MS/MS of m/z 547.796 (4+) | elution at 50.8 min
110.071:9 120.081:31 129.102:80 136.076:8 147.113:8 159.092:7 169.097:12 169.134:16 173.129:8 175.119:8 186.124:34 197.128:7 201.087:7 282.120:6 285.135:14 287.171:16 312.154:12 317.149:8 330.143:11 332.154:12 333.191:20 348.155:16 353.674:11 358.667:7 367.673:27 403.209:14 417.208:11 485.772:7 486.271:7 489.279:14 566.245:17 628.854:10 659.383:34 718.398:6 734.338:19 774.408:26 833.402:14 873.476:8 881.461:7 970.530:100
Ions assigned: 175.119 [y1] | 489.279 [y5] | 659.383 [y7] | 774.408 [y8] | 873.476 [y9] | 970.530 [y10] | 485.772 [y10^2] | 628.854 [y13^2] | 285.135 [b2] | 566.245 [b5] | 332.154 [b6^2] | 734.338 [b7] | 367.673 [b7^2] | 833.402 [b8] | 417.208 [b8^2] | 358.667 [b7-H2O^2] | 169.097 [internal PA] | 169.134 [internal PV-CO] | 186.124 [internal GK] | 197.128 [internal PV] | 282.120 [internal GHS] | 287.171 [internal TGK] | 312.154 [internal PVD] | 110.071 [Imm-H] | 120.081 [Imm-F] | 486.271 [y10^2 13C]
Top candidate: FHGHSPAVVTGKPVDLGGSLGR, probability 0.99
Modifications: none | Monoisotopic mass: 2187.1549 Da | Intensity explained: 69% | Source protein: Glutamate dehydrogenase (A0A3Q7GMG1) | Location: 96-117 | Species: Solanum lycopersicum | Residues whose order the peaks leave open: F1-H2, G3-S5, T10-K12, L16-G17, G18-G21

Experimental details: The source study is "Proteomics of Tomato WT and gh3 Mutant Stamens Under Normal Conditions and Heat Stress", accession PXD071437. Material from Solanum lycopersicum was analysed. Conditions of this sample: strain: Micro-Tom; material: stamens from 10 mm floral buds. Proteins were proteolysed with trypsin. Data acquired on Q Exactive.